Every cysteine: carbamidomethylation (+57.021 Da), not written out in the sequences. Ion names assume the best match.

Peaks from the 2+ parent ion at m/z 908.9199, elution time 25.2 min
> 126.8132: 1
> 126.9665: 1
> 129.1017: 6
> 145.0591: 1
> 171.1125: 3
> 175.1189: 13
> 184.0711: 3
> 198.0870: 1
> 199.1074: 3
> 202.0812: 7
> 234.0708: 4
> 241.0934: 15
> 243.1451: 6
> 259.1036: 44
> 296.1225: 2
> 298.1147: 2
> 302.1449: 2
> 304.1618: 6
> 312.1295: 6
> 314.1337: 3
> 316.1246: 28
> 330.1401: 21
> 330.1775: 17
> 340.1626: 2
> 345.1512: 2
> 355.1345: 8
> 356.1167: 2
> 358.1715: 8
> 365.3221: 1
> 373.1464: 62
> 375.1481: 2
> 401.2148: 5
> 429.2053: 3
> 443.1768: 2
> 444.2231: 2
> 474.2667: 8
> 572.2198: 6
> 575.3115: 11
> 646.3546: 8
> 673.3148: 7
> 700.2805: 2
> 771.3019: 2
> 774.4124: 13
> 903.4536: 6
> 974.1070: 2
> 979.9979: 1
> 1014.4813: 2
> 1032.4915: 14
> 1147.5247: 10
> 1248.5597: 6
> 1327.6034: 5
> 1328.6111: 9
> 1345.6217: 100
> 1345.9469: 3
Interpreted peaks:
* 1345.6217 = y12
* 373.1464 = b5
* 259.1036 = b3
* 316.1246 = b4
* 241.0934 = b3-H2O
* 1032.4915 = y9
* 175.1189 = y1
* 774.4124 = y7
* 575.3115 = y5
* 1147.5247 = y10
* 358.1715 = internal QATG
* 355.1345 = b5-H2O
* 474.2667 = y4
* 646.3546 = y6
* 673.3148 = y12^2+
* 202.0812 = b2
* 903.4536 = y8
* 1248.5597 = y11
* 572.2198 = internal PTDEE
* 304.1618 = y2
* 1327.6034 = y12-H2O
* 171.1125 = internal GL
* 184.0711 = b2-H2O
* 199.1074 = internal PT
* 314.1337 = internal PTD
* 700.2805 = internal PTDEEQ
* 298.1147 = b4-H2O
* 1014.4813 = y9-H2O
* 443.1768 = internal PTDE
* 296.1225 = internal PTD-H2O
* 345.1512 = a5
* 145.0591 = internal SG
Candidates:
  (+43.01)-ASGGGVPTDEEQATGLER	firm, 99%
Modifications: carbamylation on the N-terminus | Molecular formula: C72H117N23O32 | Monoisotopic mass: 1815.8235 Da | Mass error: +1.0 ppm | Matched intensity: 81% | Backbone bonds with an ion: 15 of 17 | Precursor neutral mass: 1815.825 Da

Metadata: This sample is of Homo sapiens origin. Conditions of this sample: material: lung tissue; clinical group: lung squamous cell carcinoma tumor; method: label-free LC-MS/MS, Q Exactive, basic reversed-phase fractionation; fraction: bRPLC fraction 08. Dissociation method: HCD.